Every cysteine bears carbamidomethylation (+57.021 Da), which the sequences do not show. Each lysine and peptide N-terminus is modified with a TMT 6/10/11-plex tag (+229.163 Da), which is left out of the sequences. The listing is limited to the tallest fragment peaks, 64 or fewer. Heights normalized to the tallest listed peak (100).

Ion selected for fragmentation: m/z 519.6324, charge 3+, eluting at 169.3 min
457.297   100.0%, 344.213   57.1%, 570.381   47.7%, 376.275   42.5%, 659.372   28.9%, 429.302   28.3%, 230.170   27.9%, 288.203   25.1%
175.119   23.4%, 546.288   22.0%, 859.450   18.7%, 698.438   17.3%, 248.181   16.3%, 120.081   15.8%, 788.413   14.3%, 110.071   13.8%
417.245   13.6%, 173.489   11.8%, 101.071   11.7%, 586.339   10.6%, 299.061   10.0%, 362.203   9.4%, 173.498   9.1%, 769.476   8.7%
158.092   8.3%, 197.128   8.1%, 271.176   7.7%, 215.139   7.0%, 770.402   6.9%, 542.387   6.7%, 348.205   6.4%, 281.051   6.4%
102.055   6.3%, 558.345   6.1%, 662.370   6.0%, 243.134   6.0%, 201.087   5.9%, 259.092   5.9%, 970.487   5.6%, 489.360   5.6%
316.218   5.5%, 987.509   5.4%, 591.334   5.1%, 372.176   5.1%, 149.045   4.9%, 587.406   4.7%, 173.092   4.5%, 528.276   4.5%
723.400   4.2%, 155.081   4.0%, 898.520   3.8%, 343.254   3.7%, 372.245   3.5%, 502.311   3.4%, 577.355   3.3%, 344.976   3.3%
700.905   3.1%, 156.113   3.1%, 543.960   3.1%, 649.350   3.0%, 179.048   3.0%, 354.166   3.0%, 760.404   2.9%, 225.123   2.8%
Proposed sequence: NLLQAEIEELR
Est. probability: 0.50
Competing matches: NLLQAELEELR, probability 0.50
The I/L forms fit the peaks equally well.
Neutral mass: 1555.875 Da
Ions assigned under the best match:
Imm-Q 101.071
Imm-E 102.055
y(1)-NH3 158.092
internal AE-CO 173.092
y(1) 175.119
internal AE 201.087
internal EI-CO 215.139
internal EI-H2O 225.123
whole tag 230.170
internal EI 243.134
internal EE 259.092
y(2)-NH3 271.176
y(2) 288.203
a(1) 316.218
b(1) 344.213
internal EIE-H2O 354.166
internal EIE 372.176
y(3) 417.245
a(2) 429.302
b(2) 457.297
y(4)-H2O 528.276
a(3) 542.387
y(4) 546.288
b(3) 570.381
y(5) 659.372
b(4) 698.438
b(5) 769.476
y(6)-H2O 770.402
y(6) 788.413
y(7) 859.450
b(6) 898.520
y(8)-NH3 970.487
y(8) 987.509

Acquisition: Species of origin: Sus scrofa domesticus. Sample details: strain: Large White; material: myocardial tissue. Enzyme used for proteolysis: trypsin. Acquisition details: instrument Orbitrap Fusion, fragmentation HCD.